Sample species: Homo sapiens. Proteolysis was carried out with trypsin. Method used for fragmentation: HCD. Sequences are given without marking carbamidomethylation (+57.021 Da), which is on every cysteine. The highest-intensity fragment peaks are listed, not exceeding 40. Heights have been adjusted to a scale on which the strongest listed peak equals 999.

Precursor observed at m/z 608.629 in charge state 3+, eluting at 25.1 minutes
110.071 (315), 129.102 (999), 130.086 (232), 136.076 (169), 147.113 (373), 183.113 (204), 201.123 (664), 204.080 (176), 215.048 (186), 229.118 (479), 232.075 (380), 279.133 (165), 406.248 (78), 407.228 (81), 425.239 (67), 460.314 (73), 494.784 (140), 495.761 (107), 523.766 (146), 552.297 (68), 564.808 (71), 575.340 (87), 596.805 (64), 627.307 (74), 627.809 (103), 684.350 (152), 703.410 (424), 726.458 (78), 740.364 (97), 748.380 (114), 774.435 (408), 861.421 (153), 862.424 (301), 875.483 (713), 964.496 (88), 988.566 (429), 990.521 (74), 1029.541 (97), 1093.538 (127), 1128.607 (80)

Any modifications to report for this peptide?
Yes, it carries oxidation on M10.

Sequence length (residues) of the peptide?
16 residues long.

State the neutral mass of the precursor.
That works out to 1822.865 Da: (m/z − 1.00728) × 3.

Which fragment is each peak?
y1 +K 147.113; y3 +KM 406.248; y6 +PSL 703.410; y8 +NM[+15.9949] 964.496; y9 +E 1093.538; y10^2 +V 596.805; y13^2 +DTA 740.364; b2 +AC 232.075; y1-H2O 129.102; y1-NH3 130.086; y9-CH4SO 1029.541; y10-CH4SO 1128.607; y10-CH4SO^2 564.808; a2 204.080

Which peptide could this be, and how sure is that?
ACLDTAVENM[+15.9949]PSLKMK
Estimated confidence: firm
Competing matches: -

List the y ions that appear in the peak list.
y1, y3, y6, y8, y9, y10 and y13.

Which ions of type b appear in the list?
b2.

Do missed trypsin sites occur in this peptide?
Yes, 1; the enzyme did not cut after K14.

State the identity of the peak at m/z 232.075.
Assignment for m/z 232.075: b2, i.e. the first 2 residues (AC), charge 1+.